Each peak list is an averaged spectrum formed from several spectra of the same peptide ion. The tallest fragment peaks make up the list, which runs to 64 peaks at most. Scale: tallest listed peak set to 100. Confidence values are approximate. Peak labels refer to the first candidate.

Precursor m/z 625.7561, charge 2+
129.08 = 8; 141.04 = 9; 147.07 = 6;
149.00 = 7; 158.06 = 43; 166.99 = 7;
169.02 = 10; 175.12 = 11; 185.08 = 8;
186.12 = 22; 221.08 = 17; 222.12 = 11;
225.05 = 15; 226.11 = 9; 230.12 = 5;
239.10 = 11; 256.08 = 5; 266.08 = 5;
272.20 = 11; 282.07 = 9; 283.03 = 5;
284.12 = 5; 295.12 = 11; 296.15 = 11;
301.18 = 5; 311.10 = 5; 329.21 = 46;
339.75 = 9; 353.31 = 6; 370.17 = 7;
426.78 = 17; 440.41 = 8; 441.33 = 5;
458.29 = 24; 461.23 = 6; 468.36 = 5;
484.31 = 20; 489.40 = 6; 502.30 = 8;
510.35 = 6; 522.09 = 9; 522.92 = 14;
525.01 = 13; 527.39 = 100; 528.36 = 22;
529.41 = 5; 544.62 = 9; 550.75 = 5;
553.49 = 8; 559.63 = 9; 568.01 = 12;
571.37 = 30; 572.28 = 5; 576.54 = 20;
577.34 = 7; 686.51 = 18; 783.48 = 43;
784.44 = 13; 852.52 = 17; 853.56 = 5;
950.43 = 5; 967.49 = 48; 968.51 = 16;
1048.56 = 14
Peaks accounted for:
y1: 175.12
y2: 272.20
y3: 329.21
y4: 458.29
y5: 571.37
y6: 686.51
y7: 783.48
y8: 950.43
b2: 186.12
b3: 301.18
y4-H2O: 440.41
y8-H3PO4: 852.52
y8-H3PO4++: 426.78
y9-H3PO4: 967.49
y9-H3PO4++: 484.31
b2-NH3: 169.02
b3-NH3: 284.12
b4-H3PO4: 370.17
a2: 158.06
y5 isotope: 572.28
y7 isotope: 784.44
y8-H3PO4 isotope: 853.56
y9-H3PO4 isotope: 968.51
Peptide matches: {"NADS[Phospho]PDLEGPR": "99%"}
Modifications: phosphorylation on S4 | Elemental formula: C47H76N15O23P | Monoisotopic mass: 1249.4976 Da | Cleavages seen: 9 of 10 | Order not shown by the fragments: N1-A2

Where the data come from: The biological source of the sample is Zea mays. Fragmentation was carried out by HCD. The fragment scans are low resolution (about ±0.5 m/z).